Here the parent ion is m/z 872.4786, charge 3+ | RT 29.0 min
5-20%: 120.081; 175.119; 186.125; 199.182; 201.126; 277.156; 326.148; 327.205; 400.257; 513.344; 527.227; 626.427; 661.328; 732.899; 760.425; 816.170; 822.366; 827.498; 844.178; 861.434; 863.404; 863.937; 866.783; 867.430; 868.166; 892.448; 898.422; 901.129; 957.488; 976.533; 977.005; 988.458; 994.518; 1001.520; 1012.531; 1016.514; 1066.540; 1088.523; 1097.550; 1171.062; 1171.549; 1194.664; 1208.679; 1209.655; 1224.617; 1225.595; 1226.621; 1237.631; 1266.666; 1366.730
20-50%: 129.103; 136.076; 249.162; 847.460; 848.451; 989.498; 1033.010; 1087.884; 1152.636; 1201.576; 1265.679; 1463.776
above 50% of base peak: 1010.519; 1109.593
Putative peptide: TKAVLINSPNNPTGVVYSEETILR
ID confidence: almost certain
Competing matches: none close
Elemental formula: C115H191N31O38
Calculated mass: 2614.3966 Da
Mass error: +6.6 ppm
Explained intensity: 39%
Protein's organism: Acididesulfobacillus acetoxydans
Observed mass: 2614.414 Da
Fragment ions: 136.076 imm(Y) | 175.119 y1 | 326.148 int. PNN | 400.257 b4 | 513.344 b5 | 626.427 b6 | 760.425 y6 | 827.498 b8 | 847.460 y7 | 1010.519 y8 | 1109.593 y9 | 1152.636 b11 | 1265.679 y11 | 1366.730 y12 | 1463.776 y13

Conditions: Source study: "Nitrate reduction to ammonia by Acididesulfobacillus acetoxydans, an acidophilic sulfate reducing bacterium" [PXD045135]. The sample analysed here came from Acididesulfobacillus acetoxydans. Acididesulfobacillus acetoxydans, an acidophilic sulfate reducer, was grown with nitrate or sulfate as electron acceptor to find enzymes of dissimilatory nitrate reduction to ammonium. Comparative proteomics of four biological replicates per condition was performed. The sample: strain: DSM 29876; material: cells; medium: anoxic basal medium with glycerol and yeast extract; time: mid-exponential phase; treatment: nitrate as electron acceptor (20 mM nitrate). The enzyme used for digestion was trypsin. Tandem mass spectra were obtained on Orbitrap Exploris 480 by means of HCD fragmentation.